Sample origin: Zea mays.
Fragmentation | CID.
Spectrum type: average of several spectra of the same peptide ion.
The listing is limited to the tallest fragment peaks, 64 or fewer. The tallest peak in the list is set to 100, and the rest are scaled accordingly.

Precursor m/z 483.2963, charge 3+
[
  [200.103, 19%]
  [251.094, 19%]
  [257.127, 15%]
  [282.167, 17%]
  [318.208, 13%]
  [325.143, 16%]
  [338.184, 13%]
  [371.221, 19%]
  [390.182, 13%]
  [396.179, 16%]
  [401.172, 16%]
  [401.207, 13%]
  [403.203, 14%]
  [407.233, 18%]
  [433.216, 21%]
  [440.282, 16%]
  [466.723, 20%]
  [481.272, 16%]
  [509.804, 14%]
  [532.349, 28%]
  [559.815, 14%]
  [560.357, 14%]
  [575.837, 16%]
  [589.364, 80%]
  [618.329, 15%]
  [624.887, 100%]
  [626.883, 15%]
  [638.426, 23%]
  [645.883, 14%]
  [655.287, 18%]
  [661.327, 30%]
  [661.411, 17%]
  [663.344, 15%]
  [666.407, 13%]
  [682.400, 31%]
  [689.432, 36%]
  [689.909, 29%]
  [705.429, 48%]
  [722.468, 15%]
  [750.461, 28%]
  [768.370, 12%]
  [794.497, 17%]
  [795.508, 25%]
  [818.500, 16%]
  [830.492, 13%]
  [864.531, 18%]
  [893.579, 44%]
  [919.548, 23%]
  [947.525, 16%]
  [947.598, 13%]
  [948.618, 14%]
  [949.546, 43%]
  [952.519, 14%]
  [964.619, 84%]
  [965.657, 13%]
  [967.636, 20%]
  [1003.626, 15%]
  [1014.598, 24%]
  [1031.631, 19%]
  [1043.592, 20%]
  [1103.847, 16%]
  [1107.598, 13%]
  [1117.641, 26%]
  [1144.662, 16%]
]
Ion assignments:
ion	m/z
y6+	638.43
y7+	794.50
y8+	893.58
y9+	964.62
y10++	532.35
y11++	589.36
y12++	624.89
b3+	200.10
b12+	1117.64
y9-NH3+	947.60
Matches:
1. AGAANVAVRPLPALK: near certain, 99%
Molecular formula: C65H114N20O17
Calculated mass: 1446.8671 Da
Share of listed intensity explained: 30%
Bond coverage: 8 of 14
Residues the ladder does not order: A1-A3, P10-P12, A13-K15